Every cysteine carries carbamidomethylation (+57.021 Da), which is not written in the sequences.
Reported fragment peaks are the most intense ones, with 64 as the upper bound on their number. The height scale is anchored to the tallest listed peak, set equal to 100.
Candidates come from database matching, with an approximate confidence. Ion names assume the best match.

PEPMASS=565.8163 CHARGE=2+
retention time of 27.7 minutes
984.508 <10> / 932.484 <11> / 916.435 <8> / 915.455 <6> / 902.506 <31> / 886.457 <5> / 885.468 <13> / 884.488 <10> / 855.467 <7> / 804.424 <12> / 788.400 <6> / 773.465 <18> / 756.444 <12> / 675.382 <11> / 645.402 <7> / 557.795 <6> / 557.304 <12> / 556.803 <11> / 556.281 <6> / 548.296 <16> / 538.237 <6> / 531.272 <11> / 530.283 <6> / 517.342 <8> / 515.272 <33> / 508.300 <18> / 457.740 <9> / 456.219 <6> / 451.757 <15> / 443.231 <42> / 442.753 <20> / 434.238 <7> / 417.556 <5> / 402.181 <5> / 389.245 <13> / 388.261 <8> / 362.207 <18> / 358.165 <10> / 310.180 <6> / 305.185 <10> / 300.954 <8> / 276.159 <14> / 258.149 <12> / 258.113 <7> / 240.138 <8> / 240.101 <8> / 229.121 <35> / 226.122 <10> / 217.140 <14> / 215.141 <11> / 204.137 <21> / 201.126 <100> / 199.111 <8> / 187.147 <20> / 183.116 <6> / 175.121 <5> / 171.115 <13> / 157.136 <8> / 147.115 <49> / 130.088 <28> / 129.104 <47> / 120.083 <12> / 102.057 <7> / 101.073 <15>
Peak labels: Q immonium at 101.07, E immonium at 102.06, y1-H2O at 129.10, y1-NH3 at 130.09, y1 at 147.12, a2 at 201.13, b2 at 229.12, internal EQ-H2O at 240.10, internal EQ at 258.11, y2-H2O at 258.15, y2 at 276.16, b3 at 358.17, y3 at 389.25, y7-H2O++ at 442.75, y7++ at 451.76, y8++ at 508.30, y4 at 517.34, precursor-NH3++ at 557.30, y5 at 645.40, y6 at 773.47, b7 at 855.47, y7-H2O at 884.49, y7 at 902.51, b8 at 984.51
Peptide matches:
  DLEQQKLEK	very strong, 99%
Elemental formula: C48H83N13O18; Mass error: +17.8 ppm; Cleavages seen: 8 of 8; Neutral mass: 1129.618 Da; Cleavage: one end was not made by the enzyme; Residues whose order the peaks leave open: none

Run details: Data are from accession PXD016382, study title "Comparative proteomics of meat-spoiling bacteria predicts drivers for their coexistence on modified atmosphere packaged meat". Conditions of this sample: material: bacterial cells; medium: meat simulation medium; time: exponential growth phase. The digestion used trypsin. Spectra were recorded on Q Exactive HF-X using HCD fragmentation.